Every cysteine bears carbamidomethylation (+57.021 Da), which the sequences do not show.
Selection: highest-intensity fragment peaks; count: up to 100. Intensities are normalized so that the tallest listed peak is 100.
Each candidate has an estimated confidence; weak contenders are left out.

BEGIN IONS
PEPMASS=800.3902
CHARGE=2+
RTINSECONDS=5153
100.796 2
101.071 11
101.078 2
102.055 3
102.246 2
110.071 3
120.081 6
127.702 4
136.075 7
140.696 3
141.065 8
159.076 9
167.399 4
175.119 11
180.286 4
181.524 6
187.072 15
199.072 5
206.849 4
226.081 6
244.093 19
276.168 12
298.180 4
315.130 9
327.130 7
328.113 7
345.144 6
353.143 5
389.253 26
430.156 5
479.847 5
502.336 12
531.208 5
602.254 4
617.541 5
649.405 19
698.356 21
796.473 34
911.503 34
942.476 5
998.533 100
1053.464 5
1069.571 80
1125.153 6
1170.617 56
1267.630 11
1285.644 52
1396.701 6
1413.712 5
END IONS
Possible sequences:
* GEQDTASDFFILTR (prob. 99%)
PTMs: none
Elemental formula: C70H106N18O25
Theoretical neutral mass: 1598.7577 Da
Precursor mass error: +5.1 ppm
Cleavages seen: 12 of 13
Source protein: Cysteine repeat modular protein B (TGRH88_015880, A0A7J6KC99)
Location: 4093-4106
Taxon: Toxoplasma gondii
Observed mass: 1598.766 Da
Order not shown by the fragments: G1-E2
Peaks accounted for: 101.071 imm. Q, 102.055 imm. E, 120.081 imm. F, 159.076 a2, 175.119 y1, 187.072 b2, 244.093 internal QD, 276.168 y2, 315.130 b3, 389.253 y3, 430.156 b4, 502.336 y4, 531.208 b5, 649.405 y5, 698.356 y12-H2O++, 796.473 y6, 911.503 y7, 998.533 y8, 1069.571 y9, 1170.617 y10, 1267.630 y11-H2O, 1285.644 y11, 1413.712 y12

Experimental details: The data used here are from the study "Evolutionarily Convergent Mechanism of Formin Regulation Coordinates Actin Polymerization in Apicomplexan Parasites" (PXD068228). Biological source: Toxoplasma gondii ME49. Sample conditions: strain: ME49; extract: in-gel tryptic digest. The proteins had been digested by trypsin. Note that the instrument was Orbitrap Eclipse.